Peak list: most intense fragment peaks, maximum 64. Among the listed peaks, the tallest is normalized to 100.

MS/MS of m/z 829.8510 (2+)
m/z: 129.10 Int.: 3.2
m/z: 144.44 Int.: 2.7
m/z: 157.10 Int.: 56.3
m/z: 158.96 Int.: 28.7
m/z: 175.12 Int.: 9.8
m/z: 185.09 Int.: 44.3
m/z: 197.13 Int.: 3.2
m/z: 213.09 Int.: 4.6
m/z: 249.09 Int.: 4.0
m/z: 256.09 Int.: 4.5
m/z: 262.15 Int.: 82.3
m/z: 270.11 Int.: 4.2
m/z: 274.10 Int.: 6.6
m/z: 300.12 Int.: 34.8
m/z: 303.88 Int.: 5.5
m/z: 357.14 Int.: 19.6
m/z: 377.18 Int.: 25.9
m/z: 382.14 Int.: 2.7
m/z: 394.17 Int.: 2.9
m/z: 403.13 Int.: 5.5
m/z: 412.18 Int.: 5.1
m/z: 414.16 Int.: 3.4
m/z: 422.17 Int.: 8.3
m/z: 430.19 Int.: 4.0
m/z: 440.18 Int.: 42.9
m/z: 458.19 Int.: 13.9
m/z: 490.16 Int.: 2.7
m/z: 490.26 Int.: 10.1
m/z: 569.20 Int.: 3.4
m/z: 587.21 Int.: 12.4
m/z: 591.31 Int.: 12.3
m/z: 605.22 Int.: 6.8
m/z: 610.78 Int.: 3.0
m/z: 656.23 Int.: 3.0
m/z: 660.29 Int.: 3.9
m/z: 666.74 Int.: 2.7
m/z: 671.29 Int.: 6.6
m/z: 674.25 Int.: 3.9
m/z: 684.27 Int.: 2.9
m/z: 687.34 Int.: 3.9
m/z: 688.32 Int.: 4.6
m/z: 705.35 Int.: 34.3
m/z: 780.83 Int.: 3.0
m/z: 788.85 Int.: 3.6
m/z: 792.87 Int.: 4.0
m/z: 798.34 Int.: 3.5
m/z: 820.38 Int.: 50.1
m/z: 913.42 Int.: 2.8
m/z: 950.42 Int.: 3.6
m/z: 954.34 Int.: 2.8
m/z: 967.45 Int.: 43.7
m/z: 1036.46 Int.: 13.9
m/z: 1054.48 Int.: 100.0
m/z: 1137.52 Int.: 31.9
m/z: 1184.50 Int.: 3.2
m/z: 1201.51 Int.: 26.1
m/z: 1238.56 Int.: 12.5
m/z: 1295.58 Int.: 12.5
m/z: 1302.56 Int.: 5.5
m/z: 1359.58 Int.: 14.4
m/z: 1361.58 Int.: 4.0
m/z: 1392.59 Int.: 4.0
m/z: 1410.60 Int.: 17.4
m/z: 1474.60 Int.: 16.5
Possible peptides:
1. (+26)-SADGTM(ox)SFDNTLDSR (confidence 0.85)
2. something else (confidence 0.15)
Modifications: an acetaldehyde adduct on the N-terminus and oxidation on M6; Calculated mass: 1657.6890 Da; Mass error: -0.9 ppm; Explained intensity: 86%; Bond coverage: 13 of 14; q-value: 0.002; Protein: A-type ATP synthase subunit E (atpE, A0A060HIZ5); Location: 171-185; Observed mass: 1657.687 Da
Marked peaks:
m/z: 129.10 Int.: 3.2 none
m/z: 144.44 Int.: 2.7 none
m/z: 157.10 Int.: 56.3 a2
m/z: 158.96 Int.: 28.7 none
m/z: 175.12 Int.: 9.8 y1
m/z: 185.09 Int.: 44.3 b2
m/z: 197.13 Int.: 3.2 none
m/z: 213.09 Int.: 4.6 none
m/z: 249.09 Int.: 4.0 int. TM(ox)
m/z: 256.09 Int.: 4.5 int. DGT-H2O
m/z: 262.15 Int.: 82.3 y2
m/z: 270.11 Int.: 4.2 none
m/z: 274.10 Int.: 6.6 int. DGT
m/z: 300.12 Int.: 34.8 b3
m/z: 303.88 Int.: 5.5 none
m/z: 357.14 Int.: 19.6 b4
m/z: 377.18 Int.: 25.9 y3
m/z: 382.14 Int.: 2.7 int. M(ox)SF
m/z: 394.17 Int.: 2.9 none
m/z: 403.13 Int.: 5.5 none
m/z: 412.18 Int.: 5.1 none
m/z: 414.16 Int.: 3.4 none
m/z: 422.17 Int.: 8.3 none
m/z: 430.19 Int.: 4.0 a5
m/z: 440.18 Int.: 42.9 b5-H2O
m/z: 458.19 Int.: 13.9 b5
m/z: 490.16 Int.: 2.7 none
m/z: 490.26 Int.: 10.1 y4
m/z: 569.20 Int.: 3.4 none
m/z: 587.21 Int.: 12.4 b6-H2O
m/z: 591.31 Int.: 12.3 y5
m/z: 605.22 Int.: 6.8 b6
m/z: 610.78 Int.: 3.0 none
m/z: 656.23 Int.: 3.0 none
m/z: 660.29 Int.: 3.9 none
m/z: 666.74 Int.: 2.7 none
m/z: 671.29 Int.: 6.6 y12-H2O++
m/z: 674.25 Int.: 3.9 b7-H2O
m/z: 684.27 Int.: 2.9 none
m/z: 687.34 Int.: 3.9 y6-H2O
m/z: 688.32 Int.: 4.6 y6-NH3
m/z: 705.35 Int.: 34.3 y6
m/z: 780.83 Int.: 3.0 none
m/z: 788.85 Int.: 3.6 none
m/z: 792.87 Int.: 4.0 none
m/z: 798.34 Int.: 3.5 none
m/z: 820.38 Int.: 50.1 y7
m/z: 913.42 Int.: 2.8 none
m/z: 950.42 Int.: 3.6 y8-NH3
m/z: 954.34 Int.: 2.8 b9
m/z: 967.45 Int.: 43.7 y8
m/z: 1036.46 Int.: 13.9 y9-H2O
m/z: 1054.48 Int.: 100.0 y9
m/z: 1137.52 Int.: 31.9 y10-CH4SO
m/z: 1184.50 Int.: 3.2 none
m/z: 1201.51 Int.: 26.1 y10
m/z: 1238.56 Int.: 12.5 y11-CH4SO
m/z: 1295.58 Int.: 12.5 y12-CH4SO
m/z: 1302.56 Int.: 5.5 y11
m/z: 1359.58 Int.: 14.4 y12
m/z: 1361.58 Int.: 4.0 none
m/z: 1392.59 Int.: 4.0 none
m/z: 1410.60 Int.: 17.4 y13-CH4SO
m/z: 1474.60 Int.: 16.5 y13

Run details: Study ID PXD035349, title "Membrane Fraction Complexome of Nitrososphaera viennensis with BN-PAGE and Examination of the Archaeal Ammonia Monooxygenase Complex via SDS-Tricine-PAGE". The material is from Nitrososphaera viennensis EN76. Digestion: trypsin. The instrument in this experiment was Q Exactive HF. The peak lists were processed by MaxQuant, which moves fragments of known charge to their 1+ m/z.